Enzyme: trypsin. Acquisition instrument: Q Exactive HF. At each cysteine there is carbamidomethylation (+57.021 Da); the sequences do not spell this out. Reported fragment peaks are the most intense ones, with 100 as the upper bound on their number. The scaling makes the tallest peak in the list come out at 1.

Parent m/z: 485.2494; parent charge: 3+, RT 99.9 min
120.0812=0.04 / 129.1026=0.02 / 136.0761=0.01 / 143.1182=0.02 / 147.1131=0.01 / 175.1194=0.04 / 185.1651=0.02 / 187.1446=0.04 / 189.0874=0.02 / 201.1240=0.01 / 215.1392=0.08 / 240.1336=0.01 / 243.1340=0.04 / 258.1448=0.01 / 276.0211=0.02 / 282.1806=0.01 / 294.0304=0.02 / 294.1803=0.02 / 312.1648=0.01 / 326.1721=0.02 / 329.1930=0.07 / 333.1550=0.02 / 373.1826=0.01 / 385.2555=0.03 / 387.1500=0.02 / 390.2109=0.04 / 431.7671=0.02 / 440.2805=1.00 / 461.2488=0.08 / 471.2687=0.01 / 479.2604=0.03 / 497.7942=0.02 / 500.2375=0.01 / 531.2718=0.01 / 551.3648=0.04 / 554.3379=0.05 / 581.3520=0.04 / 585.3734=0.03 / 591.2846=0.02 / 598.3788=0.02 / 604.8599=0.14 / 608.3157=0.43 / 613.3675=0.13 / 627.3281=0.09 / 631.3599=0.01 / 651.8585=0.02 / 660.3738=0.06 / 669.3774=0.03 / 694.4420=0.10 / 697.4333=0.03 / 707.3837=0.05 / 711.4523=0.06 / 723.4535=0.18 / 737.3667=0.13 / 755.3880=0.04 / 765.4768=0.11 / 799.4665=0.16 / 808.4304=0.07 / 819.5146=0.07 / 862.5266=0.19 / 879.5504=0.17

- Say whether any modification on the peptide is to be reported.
  No, none to report.

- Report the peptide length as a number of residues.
  Its length is 13 residues.

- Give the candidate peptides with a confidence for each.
  DTSTLQTVFATNR [almost certain, 99%]

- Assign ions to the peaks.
  y1 = 175.1194, y3 = 390.2109, y4 = 461.2488, y5 = 608.3157, y6 = 707.3837, y7 = 808.4304, y3-17 = 373.1826, y5-17 = 591.2846, b4-18 = 387.1500, b5-18 = 500.2375, a2 = 189.0874, imm. F = 120.0812

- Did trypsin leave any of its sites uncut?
  No.

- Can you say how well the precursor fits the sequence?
  Using the theoretical m/z of 485.2476, one obtains an error of +3.8 ppm.